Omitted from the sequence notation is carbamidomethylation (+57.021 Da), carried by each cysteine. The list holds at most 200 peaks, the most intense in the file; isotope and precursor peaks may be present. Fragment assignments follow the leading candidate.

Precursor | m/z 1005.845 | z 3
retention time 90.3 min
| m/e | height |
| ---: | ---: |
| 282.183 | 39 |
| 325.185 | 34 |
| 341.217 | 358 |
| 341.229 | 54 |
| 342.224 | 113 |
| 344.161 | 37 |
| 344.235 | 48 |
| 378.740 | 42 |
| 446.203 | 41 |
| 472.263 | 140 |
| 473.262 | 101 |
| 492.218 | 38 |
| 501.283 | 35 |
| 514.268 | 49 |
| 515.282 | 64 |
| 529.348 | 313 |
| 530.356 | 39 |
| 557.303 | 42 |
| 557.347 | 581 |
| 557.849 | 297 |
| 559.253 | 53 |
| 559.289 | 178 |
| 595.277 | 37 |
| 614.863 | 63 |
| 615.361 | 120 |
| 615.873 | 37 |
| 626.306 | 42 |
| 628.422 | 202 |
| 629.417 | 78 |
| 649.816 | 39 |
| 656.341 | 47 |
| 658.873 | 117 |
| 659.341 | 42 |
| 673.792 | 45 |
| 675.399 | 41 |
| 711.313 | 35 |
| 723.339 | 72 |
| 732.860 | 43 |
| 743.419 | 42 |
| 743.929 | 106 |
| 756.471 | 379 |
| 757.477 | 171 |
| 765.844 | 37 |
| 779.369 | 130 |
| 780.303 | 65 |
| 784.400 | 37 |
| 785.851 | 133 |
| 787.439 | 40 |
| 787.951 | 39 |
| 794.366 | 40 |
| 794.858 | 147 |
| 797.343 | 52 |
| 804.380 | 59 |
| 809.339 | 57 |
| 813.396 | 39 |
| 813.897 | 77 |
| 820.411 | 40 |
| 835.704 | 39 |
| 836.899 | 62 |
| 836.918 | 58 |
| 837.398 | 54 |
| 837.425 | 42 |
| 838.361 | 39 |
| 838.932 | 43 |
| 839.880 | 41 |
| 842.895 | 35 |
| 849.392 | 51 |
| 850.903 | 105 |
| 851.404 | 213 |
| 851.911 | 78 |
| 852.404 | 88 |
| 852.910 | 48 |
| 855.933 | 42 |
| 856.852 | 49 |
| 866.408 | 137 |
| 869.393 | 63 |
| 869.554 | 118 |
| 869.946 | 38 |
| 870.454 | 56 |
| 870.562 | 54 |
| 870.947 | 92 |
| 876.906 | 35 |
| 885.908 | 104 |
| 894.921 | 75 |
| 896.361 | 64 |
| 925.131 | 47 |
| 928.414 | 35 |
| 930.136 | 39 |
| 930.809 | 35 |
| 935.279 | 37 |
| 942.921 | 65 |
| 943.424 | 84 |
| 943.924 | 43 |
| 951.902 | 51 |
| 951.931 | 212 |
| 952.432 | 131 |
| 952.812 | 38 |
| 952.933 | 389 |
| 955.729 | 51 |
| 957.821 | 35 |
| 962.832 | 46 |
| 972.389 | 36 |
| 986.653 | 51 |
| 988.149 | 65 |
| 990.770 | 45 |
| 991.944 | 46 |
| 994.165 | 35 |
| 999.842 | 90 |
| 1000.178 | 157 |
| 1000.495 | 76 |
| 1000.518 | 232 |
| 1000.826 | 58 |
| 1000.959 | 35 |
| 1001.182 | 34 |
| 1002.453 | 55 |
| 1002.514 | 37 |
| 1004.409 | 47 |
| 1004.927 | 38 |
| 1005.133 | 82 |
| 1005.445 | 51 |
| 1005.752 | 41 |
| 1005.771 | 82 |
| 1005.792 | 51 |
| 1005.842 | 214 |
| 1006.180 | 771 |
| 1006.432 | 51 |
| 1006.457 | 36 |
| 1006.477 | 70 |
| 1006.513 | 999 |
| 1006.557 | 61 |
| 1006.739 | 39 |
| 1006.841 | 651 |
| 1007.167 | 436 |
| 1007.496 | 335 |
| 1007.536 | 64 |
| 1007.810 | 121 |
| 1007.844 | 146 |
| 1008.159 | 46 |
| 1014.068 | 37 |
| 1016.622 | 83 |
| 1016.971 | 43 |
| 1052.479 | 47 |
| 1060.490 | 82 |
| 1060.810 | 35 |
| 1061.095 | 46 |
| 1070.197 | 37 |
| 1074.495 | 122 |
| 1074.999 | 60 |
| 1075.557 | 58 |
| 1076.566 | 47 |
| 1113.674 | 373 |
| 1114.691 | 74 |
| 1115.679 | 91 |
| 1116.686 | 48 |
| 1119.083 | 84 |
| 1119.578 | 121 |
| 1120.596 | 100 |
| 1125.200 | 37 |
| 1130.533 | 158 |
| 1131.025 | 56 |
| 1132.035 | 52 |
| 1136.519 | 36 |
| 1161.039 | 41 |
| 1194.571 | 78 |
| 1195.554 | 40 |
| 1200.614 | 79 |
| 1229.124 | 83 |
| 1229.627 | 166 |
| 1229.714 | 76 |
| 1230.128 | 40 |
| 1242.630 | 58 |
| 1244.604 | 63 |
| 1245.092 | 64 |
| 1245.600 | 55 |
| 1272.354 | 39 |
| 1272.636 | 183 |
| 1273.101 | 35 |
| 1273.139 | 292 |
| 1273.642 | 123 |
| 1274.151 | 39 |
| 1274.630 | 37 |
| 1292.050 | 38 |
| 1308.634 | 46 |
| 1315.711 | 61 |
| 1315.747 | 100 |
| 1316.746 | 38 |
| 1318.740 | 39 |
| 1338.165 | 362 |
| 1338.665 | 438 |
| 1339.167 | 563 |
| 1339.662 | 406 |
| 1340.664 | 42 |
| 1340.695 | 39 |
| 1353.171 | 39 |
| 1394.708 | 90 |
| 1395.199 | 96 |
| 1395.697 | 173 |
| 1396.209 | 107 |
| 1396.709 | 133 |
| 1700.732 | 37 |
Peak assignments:
529.348 → y4
628.422 → y5 +V
756.471 → y6 +Q
378.740 → y6²⁺
869.554 → y7 +L
1016.622 → y8 +F
1113.674 → y9 +P
557.347 → y9²⁺
614.863 → y10²⁺ +D
1315.747 → y11 +S
743.419 → y13²⁺ +GI
1075.557 → y19²⁺
1119.083 → y20²⁺ +S
1200.614 → y21²⁺ +Y
1229.124 → y22²⁺ +G
1272.636 → y23²⁺ +S
1338.165 → y24²⁺ +M
1394.708 → y25²⁺ +I
930.136 → y25³⁺
341.217 → b3 +NLI
472.263 → b4 +M
559.289 → b5 +S
779.369 → b7 +GY
866.408 → b8 +S
765.844 → b14²⁺
794.366 → b15²⁺ +G
850.903 → b16²⁺ +I
951.931 → b18²⁺ +SD
1130.533 → b21²⁺ +PFL
1194.571 → b22²⁺ +Q
849.392 → b8-NH3
1074.495 → b10-H2O
785.851 → b15-NH3²⁺
885.908 → b17-NH3²⁺
942.921 → b18-H2O²⁺
943.424 → b18-NH3²⁺
991.944 → b19-NH3²⁺
999.842 → precursor-H2O³⁺
1005.842 → precursor³⁺
342.224 → b3 isotope
530.356 → y4 isotope
557.849 → y9²⁺ isotope
757.477 → y6 isotope
851.404 → b16²⁺ isotope
851.911 → b16²⁺ 2nd isotope
870.562 → y7 isotope
943.924 → b18-NH3²⁺ isotope
952.432 → b18²⁺ isotope
1000.178 → precursor-H2O³⁺ isotope
1000.518 → precursor-H2O³⁺ 2nd isotope
1119.578 → y20²⁺ isotope
1131.025 → b21²⁺ isotope
1229.627 → y22²⁺ isotope
1230.128 → y22²⁺ 2nd isotope
1273.139 → y23²⁺ isotope
1273.642 → y23²⁺ 2nd isotope
1274.151 → y23²⁺ 3rd isotope
1316.746 → y11 isotope
1338.665 → y24²⁺ isotope
1339.167 → y24²⁺ 2nd isotope
1339.662 → y24²⁺ 3rd isotope
1395.199 → y25²⁺ isotope
1395.697 → y25²⁺ 2nd isotope
1396.209 → y25²⁺ 3rd isotope
Candidates:
* NLIMSGYSPEHDVSGISDPFLQVQLLR (secure)
Elemental formula: C134H211N35O42S
Monoisotopic mass: 3014.5172 Da
Bond coverage: 17 of 26
Observed mass: 3014.513 Da
Residues the ladder does not order: N1-L2, P9-S14, Q24-R27

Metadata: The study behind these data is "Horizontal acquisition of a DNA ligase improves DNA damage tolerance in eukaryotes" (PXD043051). The sample analysed here came from Adineta vaga. Recorded for this sample: material: whole animal soluble protein extract. Digestion: trypsin. Analysis was carried out on timsTOF Pro.